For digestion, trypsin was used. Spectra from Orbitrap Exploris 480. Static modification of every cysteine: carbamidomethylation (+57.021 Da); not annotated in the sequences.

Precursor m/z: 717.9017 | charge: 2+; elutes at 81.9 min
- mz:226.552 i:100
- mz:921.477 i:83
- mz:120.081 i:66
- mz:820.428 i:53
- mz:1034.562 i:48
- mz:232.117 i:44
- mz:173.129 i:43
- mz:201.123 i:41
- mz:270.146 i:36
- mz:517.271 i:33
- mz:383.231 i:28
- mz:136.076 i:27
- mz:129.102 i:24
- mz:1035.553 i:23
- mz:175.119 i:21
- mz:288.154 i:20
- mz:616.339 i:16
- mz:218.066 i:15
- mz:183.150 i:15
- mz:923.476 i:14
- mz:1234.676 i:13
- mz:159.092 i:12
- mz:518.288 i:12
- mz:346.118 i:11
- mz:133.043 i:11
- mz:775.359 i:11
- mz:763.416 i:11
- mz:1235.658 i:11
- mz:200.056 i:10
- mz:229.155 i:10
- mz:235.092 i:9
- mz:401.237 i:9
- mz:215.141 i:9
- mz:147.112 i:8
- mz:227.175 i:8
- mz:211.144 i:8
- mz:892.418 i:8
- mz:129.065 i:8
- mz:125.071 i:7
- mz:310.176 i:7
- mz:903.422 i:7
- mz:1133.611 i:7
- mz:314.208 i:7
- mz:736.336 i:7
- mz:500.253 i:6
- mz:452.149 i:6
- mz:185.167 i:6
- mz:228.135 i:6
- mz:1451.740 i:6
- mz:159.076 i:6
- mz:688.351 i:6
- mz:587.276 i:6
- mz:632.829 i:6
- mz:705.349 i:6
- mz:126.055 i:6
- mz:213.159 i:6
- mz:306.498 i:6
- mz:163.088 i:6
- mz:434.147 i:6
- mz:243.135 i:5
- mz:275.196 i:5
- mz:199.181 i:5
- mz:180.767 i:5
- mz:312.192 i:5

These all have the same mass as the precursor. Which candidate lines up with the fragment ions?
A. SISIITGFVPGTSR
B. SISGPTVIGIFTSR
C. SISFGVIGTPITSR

Answer: A
Count of matched b and y ions: 11 for A, 4 for B and 4 for C.

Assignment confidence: confident
Peak assignments:
* 120.081 = imm F
* 159.076 = TG internal
* 173.129 = a2
* 175.119 = y1
* 199.181 = II-CO internal
* 201.123 = b2
* 215.141 = IT internal
* 227.175 = II internal
* 270.146 = b3-H2O
* 288.154 = b3
* 314.208 = ISI internal
* 383.231 = b4-H2O
* 401.237 = b4
* 517.271 = y5
* 616.339 = y6
* 763.416 = y7
* 820.428 = y8
* 921.477 = y9
* 1034.562 = y10
* 1234.676 = y12